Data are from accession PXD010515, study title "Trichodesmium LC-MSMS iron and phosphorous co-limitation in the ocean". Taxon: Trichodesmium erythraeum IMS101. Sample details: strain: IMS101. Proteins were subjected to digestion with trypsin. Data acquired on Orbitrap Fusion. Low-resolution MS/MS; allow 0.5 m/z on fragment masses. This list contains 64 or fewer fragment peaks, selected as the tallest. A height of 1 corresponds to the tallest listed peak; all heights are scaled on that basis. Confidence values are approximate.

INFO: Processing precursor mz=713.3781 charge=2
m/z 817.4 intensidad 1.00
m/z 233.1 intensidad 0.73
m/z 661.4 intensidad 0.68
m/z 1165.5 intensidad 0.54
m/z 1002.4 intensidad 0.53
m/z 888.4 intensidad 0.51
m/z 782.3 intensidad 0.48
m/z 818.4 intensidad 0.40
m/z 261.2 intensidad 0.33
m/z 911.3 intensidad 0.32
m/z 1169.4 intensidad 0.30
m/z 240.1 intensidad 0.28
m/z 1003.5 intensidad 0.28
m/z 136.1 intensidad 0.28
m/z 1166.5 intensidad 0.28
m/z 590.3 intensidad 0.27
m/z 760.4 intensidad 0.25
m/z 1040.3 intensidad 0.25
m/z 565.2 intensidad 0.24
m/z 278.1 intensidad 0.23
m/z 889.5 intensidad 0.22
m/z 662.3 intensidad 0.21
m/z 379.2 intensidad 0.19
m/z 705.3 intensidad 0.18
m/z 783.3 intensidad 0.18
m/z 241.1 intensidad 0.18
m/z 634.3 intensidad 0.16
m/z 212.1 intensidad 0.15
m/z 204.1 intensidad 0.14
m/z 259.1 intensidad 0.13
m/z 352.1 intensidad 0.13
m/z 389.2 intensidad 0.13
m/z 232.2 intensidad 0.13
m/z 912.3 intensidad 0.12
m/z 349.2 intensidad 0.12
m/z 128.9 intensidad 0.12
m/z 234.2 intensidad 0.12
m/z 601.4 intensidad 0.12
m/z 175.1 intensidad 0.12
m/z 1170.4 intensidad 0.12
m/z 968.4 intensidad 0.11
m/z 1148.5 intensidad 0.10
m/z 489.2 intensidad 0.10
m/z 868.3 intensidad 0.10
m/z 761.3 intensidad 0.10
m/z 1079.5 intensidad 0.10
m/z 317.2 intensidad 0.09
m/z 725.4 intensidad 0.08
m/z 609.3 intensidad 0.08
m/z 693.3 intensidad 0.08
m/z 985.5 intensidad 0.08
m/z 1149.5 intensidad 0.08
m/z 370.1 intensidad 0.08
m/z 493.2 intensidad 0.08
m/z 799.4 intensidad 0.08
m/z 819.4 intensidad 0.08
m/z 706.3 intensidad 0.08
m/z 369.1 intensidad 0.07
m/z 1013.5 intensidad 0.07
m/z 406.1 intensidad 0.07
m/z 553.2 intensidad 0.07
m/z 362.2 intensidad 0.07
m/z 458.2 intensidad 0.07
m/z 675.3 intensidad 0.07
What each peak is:
- y1, 175.1
- y5, 489.2
- y6, 590.3
- y7, 661.4
- y8, 760.4
- y9, 817.4
- y10, 888.4
- y11, 1002.4
- y12, 1165.5
- b2, 261.2
- b5, 609.3
- y9-H2O, 799.4
- y11-NH3, 985.5
- y12-NH3, 1148.5
- b3-H2O, 406.1
- a2, 233.1
- immonium Y, 136.1
- y7 13C, 662.3
- y8 13C, 761.3
- y9 13C, 818.4
- y10 13C, 889.5
- y11 13C, 1003.5
- y12-NH3 13C, 1149.5
- y12 13C, 1166.5
Proposed sequence: FIYNAGVATSGGIR
Match confidence: almost certain, 99%
PTMs: none; Elemental formula: C64H100N18O19; Mass error: +0.3 ppm; Cleavages seen: 9 of 13; Precursor neutral mass: 1424.742 Da